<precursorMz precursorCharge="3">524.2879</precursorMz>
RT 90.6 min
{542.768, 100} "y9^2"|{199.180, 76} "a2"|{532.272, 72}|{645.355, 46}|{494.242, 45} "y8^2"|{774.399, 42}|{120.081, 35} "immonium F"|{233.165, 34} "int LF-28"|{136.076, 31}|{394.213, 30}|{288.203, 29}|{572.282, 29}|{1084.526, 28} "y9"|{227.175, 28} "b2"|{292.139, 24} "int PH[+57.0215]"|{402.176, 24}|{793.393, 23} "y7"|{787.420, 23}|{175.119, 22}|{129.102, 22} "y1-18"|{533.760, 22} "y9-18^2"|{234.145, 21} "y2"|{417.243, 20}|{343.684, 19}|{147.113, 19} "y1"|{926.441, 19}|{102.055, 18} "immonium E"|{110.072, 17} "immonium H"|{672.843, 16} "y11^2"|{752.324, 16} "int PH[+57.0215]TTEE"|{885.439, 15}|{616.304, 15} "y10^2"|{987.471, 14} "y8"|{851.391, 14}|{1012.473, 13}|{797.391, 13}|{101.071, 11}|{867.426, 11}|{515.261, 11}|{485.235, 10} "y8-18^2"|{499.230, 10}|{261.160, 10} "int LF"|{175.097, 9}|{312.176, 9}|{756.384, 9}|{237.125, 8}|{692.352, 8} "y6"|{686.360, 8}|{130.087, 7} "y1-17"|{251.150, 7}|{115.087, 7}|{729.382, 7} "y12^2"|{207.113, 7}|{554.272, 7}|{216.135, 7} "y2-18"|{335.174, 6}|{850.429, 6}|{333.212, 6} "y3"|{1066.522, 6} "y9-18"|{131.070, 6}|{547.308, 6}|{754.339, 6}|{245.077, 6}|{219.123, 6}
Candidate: IILFPH[+57.0215]TTEEVSK (likely, 75%)
Precursor neutral mass: 1569.842 Da

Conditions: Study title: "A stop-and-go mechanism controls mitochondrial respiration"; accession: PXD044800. The sample was taken from Saccharomyces cerevisiae. Recorded for this sample: material: mitochondria. Proteins were digested with trypsin. Mass spectrometer used: Orbitrap Exploris 480.